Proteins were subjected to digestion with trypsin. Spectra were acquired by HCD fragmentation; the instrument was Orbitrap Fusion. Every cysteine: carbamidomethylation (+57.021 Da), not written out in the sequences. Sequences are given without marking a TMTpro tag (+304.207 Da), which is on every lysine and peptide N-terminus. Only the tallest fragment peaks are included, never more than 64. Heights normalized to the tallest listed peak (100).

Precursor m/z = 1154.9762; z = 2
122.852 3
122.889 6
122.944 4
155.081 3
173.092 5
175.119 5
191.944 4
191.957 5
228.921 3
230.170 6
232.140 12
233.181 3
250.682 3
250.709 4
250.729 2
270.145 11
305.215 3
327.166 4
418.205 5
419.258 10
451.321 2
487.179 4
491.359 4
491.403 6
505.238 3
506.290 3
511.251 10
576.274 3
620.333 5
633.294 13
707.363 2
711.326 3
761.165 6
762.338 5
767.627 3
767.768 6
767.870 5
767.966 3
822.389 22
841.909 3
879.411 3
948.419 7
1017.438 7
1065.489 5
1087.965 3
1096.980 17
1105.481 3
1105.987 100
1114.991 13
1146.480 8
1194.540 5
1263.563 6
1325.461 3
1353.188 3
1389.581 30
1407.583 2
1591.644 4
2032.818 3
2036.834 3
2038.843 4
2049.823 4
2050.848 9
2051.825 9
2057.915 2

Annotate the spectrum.
mz,ion
175.119,y_1+
232.140,y_2+
305.215,cleaved tag
418.205,y_4+
419.258,b_1+
505.238,y_5+
506.290,b_2+
576.274,y_6+
620.333,b_3+
633.294,y_7+
707.363,b_4+
762.338,y_8+
822.389,b_5+
879.411,b_6+
948.419,y_9+
1017.438,y_10-H3PO4+
1065.489,b_7+
1105.987,parent-H3PO4++
1194.540,b_8+
1263.563,b_9-H3PO4+
1389.581,y_13-H3PO4+
1591.644,y_15-H3PO4+

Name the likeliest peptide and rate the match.
NSNSDGWES(+79.97)WEGASGEGR (prob. 0.99)

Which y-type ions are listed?
y1, y2, y4, y5, y6, y7, y8 and y9.

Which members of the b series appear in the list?
b1, b2, b3, b4, b5, b6, b7 and b8.

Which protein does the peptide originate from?
ADP-ribosylation factor GTPase-activating protein 1 (Arfgap1, Q9EPJ9), residues 376 to 393.